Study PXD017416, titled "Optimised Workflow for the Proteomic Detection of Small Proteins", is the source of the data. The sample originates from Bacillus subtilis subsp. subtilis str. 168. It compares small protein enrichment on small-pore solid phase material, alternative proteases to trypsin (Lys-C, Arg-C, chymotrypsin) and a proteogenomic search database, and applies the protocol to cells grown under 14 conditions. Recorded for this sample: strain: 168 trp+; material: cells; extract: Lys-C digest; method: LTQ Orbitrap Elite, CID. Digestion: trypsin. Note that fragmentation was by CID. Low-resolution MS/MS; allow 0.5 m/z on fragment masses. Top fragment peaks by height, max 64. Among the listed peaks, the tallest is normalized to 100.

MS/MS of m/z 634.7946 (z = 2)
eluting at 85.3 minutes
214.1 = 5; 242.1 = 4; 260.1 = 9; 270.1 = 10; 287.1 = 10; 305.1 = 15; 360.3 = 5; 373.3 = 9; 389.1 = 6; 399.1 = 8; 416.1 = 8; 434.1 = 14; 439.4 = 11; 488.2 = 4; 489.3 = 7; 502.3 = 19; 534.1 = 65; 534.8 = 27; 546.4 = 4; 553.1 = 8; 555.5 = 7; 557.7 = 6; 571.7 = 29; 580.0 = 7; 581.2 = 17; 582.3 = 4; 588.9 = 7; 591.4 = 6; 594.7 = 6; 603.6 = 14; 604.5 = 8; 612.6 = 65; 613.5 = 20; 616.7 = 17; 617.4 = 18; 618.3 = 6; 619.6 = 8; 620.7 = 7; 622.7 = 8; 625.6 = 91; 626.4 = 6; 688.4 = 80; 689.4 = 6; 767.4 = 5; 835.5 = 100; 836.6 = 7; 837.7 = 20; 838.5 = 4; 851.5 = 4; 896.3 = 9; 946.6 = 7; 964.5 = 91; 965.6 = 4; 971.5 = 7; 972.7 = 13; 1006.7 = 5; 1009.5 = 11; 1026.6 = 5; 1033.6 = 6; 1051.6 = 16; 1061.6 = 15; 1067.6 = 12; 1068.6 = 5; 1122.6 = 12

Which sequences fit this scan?
[Carbamidomethyl]-C[Carbamidomethyl]SEFGEELIK
Match confidence: highly likely, 90%

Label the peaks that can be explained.
260.1: y2 | 287.1: b2-H2O | 305.1: b2 | 373.3: y3 | 416.1: b3-H2O | 434.1: b3 | 502.3: y4 | 553.1: a4 | 581.2: b4 | 582.3: b4 isotope | 625.6: prec-H2O 2+ | 688.4: y6 | 689.4: y6 isotope | 767.4: b6 | 835.5: y7 | 836.6: y7 isotope | 896.3: b7 | 946.6: y8-H2O | 964.5: y8 | 965.6: y8 isotope | 1009.5: b8 | 1033.6: y9-H2O | 1051.6: y9 | 1122.6: b9

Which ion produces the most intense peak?
Identity of m/z 835.5: y7 - the last 7 residues (FGEELIK), charge 1+.

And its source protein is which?
Isocitrate dehydrogenase [NADP] (icd, P39126), residues 411 to 420.

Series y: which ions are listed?
y2, y3, y4, y6, y7, y8 and y9.

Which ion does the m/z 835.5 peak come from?
The ion y7 gives the peak at m/z 835.5; it corresponds to the last 7 residues (FGEELIK), charge 1+.